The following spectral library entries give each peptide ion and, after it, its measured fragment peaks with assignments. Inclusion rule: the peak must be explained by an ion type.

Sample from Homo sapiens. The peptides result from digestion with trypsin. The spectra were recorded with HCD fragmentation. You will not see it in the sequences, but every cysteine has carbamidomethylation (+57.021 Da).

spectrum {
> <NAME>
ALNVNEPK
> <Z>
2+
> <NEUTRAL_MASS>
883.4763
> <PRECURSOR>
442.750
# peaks
(129.103, 6) y1-H2O
(130.087, 2) y1-NH3
(147.114, 3) y1
(157.135, 83) a2
(185.130, 27) b2
(186.125, 3) int. NV-CO
(214.121, 8) int. NV
(226.157, 2) y2-H2O
(228.135, 3) int. LN
(244.095, 3) int. NE
(244.168, 43) y2
(299.174, 9) b3
(328.165, 2) int. NVN
(355.200, 10) y3-H2O
(373.212, 3) y3
(457.209, 12) int. NVNE
(470.231, 3) y4-NH3
(487.255, 25) y4
(586.326, 22) y5
(683.339, 14) y6-NH3
(700.368, 100) y6
(796.424, 2) y7-NH3
}
Assignment confidence: secure, 99%

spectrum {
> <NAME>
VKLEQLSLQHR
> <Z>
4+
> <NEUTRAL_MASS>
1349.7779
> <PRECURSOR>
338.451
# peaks
(101.071, 36) Q immonium
(102.055, 22) E immonium
(110.071, 60) H immonium
(156.592, 8) y2²⁺
(158.092, 7) y1-NH3
(173.128, 73) int. LS-CO
(175.118, 76) y1
(183.112, 11) int. LS-H2O
(201.123, 22) int. LS
(212.106, 17) y3-NH3²⁺
(215.138, 16) int. LE-CO
(220.621, 7) y3²⁺
(228.170, 10) b2
(242.186, 11) int. KL
(243.133, 11) int. LE
(277.164, 19) y4²⁺
(312.177, 68) y2
(320.679, 46) y5²⁺
(371.230, 9) int. KLE
(377.220, 16) y6²⁺
(422.224, 10) y3-H2O
(423.209, 30) y3-NH3
(432.738, 15) y7-NH3²⁺
(440.235, 100) y3
(452.286, 9) b4-H2O
(499.288, 9) int. KLEQ
(536.294, 11) y4-NH3
(553.319, 47) y4
(623.326, 9) y5-NH3
(640.352, 56) y5
(753.433, 8) y6
(864.463, 8) y7-NH3
}
Assignment confidence: secure, 99%

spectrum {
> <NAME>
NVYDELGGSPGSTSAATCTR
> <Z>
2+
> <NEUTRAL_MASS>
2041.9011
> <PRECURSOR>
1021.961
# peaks
(136.076, 6) Y immonium
(155.081, 1) int. PG
(175.119, 2) y1
(186.124, 15) a2
(214.119, 17) b2
(279.098, 2) int. YD
(358.161, 2) int. DEL
(377.181, 11) b3
(408.139, 10) int. YDE
(436.197, 3) y3
(492.209, 7) b4
(507.208, 2) int. VYDE
(521.225, 3) int. YDEL
(537.244, 13) y4
(593.257, 2) a5
(608.280, 10) y5
(621.250, 17) b5
(679.319, 6) y6
(706.341, 3) a6
(717.308, 2) b6-NH3
(734.335, 10) b6
(766.350, 9) y7
(791.357, 2) b7
(848.377, 2) b8
(867.393, 7) y8
(917.397, 3) b9-H2O
(918.384, 6) b9-NH3
(935.409, 11) b9
(954.429, 3) y9
(1011.450, 3) y10
(1013.447, 9) precursor-NH3²⁺
(1091.476, 2) y11-NH3
(1108.505, 100) y11
(1195.540, 14) y12
(1252.560, 20) y13
(1309.581, 49) y14
(1422.667, 11) y15
(1666.721, 2) y17
(1667.727, 3) y17 isotope
}
Assignment confidence: secure, 99%